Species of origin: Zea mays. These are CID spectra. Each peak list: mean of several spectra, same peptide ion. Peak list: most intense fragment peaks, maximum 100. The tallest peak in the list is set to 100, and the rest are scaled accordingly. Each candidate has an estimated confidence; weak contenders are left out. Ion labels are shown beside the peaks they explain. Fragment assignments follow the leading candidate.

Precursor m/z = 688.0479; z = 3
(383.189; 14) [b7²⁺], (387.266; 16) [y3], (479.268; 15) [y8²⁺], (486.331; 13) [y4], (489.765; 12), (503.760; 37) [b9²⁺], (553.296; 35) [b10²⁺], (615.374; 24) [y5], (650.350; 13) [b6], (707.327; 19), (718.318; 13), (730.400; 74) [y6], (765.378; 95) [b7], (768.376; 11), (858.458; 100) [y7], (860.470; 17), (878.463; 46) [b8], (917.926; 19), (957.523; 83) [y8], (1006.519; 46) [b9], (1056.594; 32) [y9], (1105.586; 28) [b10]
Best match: APRPEVDIQVVQDEVLVR, firm, 99%
Modifications: none
Chemical formula: C90H152N26O29
Theoretical neutral mass: 2061.1219 Da
Matched intensity: 88%
Bonds covered: 10 of 17